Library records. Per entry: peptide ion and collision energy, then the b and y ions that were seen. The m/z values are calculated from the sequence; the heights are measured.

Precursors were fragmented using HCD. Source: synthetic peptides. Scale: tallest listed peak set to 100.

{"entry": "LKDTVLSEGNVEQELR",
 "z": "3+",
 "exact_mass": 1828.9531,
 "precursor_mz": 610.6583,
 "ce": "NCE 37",
 "peak_list": [[175.119, 36, "y1"], [242.186, 9, "b2"], [273.156, 1, "y4++"], [288.203, 50, "y2"], [357.213, 11, "b3"], [417.246, 23, "y3"], [458.261, 6, "b4"], [545.304, 69, "y4"], [557.329, 20, "b5"], [670.413, 11, "b6"], [674.347, 100, "y5"], [737.381, 2, "y13++"], [757.445, 4, "b7"], [773.415, 25, "y6"], [886.488, 2, "b8"], [887.458, 10, "y7"], [943.509, 3, "b9"], [944.480, 21, "y8"], [1057.552, 8, "b10"], [1073.522, 4, "y9"], [1160.554, 6, "y10"]]}

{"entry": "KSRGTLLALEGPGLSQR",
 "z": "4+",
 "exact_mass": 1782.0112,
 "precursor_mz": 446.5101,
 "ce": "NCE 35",
 "peak_list": [[175.119, 16, "y1"], [195.608, 1, "y3++"], [215.134, 3, "b6+++"], [252.150, 2, "y4++"], [303.178, 9, "y2"], [322.198, 4, "b6++"], [329.188, 51, "y6++"], [378.740, 14, "b7++"], [390.210, 74, "y3"], [414.259, 57, "b8++"], [429.257, 1, "b4"], [470.801, 32, "b9++"], [503.294, 31, "y4"], [530.305, 1, "b5"], [535.322, 6, "b10++"], [560.315, 100, "y5"], [563.833, 14, "b11++"], [612.359, 1, "b12++"], [640.870, 3, "b13++"], [643.389, 7, "b6"], [657.368, 22, "y6"], [714.389, 21, "y7"], [756.473, 11, "b7"], [827.510, 29, "b8"], [843.432, 3, "y8"], [940.594, 5, "b9"], [1069.636, 1, "b10"], [1126.658, 2, "b11"]]}

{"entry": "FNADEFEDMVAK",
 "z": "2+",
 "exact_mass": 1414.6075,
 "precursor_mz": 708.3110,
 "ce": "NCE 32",
 "peak_list": [[147.113, 13, "y1"], [218.150, 31, "y2"], [262.119, 100, "b2"], [317.218, 19, "y3"], [333.156, 15, "b3"], [448.183, 7, "b4"], [448.259, 22, "y4"], [563.286, 20, "y5"], [577.225, 5, "b5"], [692.328, 28, "y6"], [839.397, 43, "y7"], [968.439, 27, "y8"], [1083.466, 35, "y9"], [1154.503, 45, "y10"], [1268.546, 9, "y11"]]}

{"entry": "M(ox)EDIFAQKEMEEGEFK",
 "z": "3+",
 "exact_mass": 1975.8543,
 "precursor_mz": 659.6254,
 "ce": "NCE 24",
 "peak_list": [[147.113, 3, "y1"], [277.085, 15, "b2"], [294.181, 18, "y2"], [392.112, 17, "b3"], [480.245, 8, "y4"], [505.196, 14, "b4"], [554.753, 9, "b9++"], [563.758, 13, "y9++"], [609.288, 13, "y5"], [627.787, 5, "y10++"], [652.265, 4, "b5"], [663.306, 44, "y11++"], [723.302, 3, "b6"], [736.840, 79, "y12++"], [738.330, 15, "y6"], [793.382, 29, "y13++"], [842.347, 9, "b14++"], [850.895, 100, "y14++"], [869.371, 13, "y7"], [915.417, 31, "y15++"], [998.414, 19, "y8"], [1126.509, 4, "y9"]]}

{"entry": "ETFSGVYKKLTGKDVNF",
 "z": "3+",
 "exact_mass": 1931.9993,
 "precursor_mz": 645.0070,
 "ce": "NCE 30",
 "peak_list": [[166.086, 100, "y1"], [231.098, 24, "b2"], [280.129, 23, "y2"], [378.166, 3, "b3"], [379.198, 2, "y3"], [511.287, 3, "y9++"], [575.335, 8, "y10++"], [656.867, 17, "y11++"], [679.341, 16, "y6"], [706.401, 8, "y12++"], [734.912, 31, "y13++"], [778.428, 68, "y14++"], [780.389, 24, "y7"], [827.446, 6, "b15++"], [851.962, 47, "y15++"], [884.467, 11, "b16++"], [893.473, 9, "y8"], [902.486, 8, "y16++"], [1021.568, 5, "y9"]]}

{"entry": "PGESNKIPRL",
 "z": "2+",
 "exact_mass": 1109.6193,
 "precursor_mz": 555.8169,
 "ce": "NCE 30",
 "peak_list": [[132.102, 27, "y1"], [155.081, 29, "b2"], [284.124, 36, "b3"], [288.203, 4, "y2"], [371.156, 16, "b4"], [385.256, 100, "y3"], [414.259, 13, "y7++"], [478.780, 17, "y8++"], [485.199, 7, "b5"], [490.270, 24, "b9++"], [498.340, 49, "y4"], [507.291, 67, "y9++"], [613.294, 22, "b6"], [626.435, 22, "y5"], [726.378, 20, "b7"], [740.478, 26, "y6"], [827.510, 40, "y7"], [956.552, 13, "y8"], [1013.574, 33, "y9"]]}